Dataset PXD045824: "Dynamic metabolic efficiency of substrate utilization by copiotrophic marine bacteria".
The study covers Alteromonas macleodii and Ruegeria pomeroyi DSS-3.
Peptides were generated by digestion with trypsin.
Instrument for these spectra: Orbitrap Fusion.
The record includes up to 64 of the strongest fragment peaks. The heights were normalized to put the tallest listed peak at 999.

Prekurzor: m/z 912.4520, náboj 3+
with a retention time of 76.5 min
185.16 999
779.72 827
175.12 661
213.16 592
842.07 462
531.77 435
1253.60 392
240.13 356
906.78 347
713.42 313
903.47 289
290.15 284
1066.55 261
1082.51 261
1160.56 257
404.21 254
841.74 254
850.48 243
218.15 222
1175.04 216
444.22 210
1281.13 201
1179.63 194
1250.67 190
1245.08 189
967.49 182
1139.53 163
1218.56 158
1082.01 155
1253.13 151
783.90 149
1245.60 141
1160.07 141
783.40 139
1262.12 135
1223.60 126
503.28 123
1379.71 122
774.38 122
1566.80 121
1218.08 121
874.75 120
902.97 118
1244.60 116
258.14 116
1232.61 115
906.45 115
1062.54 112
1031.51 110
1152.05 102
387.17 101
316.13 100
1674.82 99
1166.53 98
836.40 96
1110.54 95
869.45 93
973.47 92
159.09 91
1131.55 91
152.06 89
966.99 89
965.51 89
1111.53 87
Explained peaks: 175.12 [y1 +R]; 290.15 [y2 +D]; 1062.54 [y8]; 531.77 [y8(2+)]; 1262.12 [y22(2+)]; 841.74 [y22(3+)]; 213.16 [b2 +LV]; 967.49 [b18(2+)]; 1223.60 [b22(2+)]; 1281.13 [b23(2+) +D]; 966.99 [y16-18(2+)]; 1031.51 [y17-17(2+)]; 1131.55 [y19-18(2+)]; 1160.07 [y20-18(2+)]; 1160.56 [y20-17(2+)]; 1218.08 [y21-17(2+)]; 1253.60 [y22-17(2+)]; 185.16 [a2]; 906.45 [p-18(3+)]; 906.78 [p-17(3+)]; 842.07 [y22(3+) 13C]
Best match: LVADGSNQGFTGLQREPYLNREDR [low]
Observed mass: 2734.334 Da
Likely co-fragmented peptide: EKWEALTDHPLVGEAK (2+, m/z 911.97): 218.15 [y2]; 258.14 [b2]; 404.21 [y4]; 444.22 [b3]; 503.28 [y5]; 713.42 [y7]; 850.48 [y8]; 965.51 [y9]; 973.47 [b8]; 1066.55 [y10]; 1250.67 [y12]; 1379.71 [y13]